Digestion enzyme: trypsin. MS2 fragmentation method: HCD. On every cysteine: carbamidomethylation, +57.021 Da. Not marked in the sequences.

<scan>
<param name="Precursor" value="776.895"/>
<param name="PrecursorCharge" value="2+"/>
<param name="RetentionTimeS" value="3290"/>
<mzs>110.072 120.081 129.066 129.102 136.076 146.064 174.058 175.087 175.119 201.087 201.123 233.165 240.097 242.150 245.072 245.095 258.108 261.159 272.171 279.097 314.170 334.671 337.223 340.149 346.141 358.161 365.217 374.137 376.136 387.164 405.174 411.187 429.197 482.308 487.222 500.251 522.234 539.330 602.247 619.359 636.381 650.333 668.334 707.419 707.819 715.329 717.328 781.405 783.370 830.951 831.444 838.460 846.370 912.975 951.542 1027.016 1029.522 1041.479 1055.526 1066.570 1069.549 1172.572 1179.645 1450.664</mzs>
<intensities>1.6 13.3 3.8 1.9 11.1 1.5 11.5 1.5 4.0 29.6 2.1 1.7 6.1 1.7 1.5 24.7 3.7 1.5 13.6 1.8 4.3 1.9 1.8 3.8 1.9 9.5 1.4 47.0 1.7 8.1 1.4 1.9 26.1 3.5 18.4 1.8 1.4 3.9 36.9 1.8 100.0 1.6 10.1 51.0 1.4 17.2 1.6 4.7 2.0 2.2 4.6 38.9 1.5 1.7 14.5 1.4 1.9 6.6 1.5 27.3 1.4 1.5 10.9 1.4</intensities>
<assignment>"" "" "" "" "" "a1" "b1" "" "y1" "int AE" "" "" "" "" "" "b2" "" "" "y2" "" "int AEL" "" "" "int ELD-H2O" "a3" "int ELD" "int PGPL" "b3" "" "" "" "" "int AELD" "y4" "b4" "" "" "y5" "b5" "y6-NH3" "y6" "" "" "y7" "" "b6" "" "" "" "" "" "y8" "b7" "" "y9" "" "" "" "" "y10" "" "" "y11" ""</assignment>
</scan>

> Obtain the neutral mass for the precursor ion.
Applying (m/z − 1.00728) × 2 yields 1551.775 Da.

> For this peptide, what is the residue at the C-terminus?
The residue is arginine (R).

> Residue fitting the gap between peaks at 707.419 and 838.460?
Delta = 131.041; match: methionine (M) (residue mass 131.040).

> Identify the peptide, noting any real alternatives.
[+42.0106]-MAELDLMAPGPLPR
Assignment confidence: very strong

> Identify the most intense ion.
m/z 636.381 is assigned as y6, that is, the last 6 residues (PGPLPR), charge 1+.

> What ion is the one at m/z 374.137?
m/z 374.137 is due to b3, that is, the first 3 residues (MAE), charge 1+.

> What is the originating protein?
Tripartite motif-containing protein 16 (TRIM16, O95361), residues 1 to 14.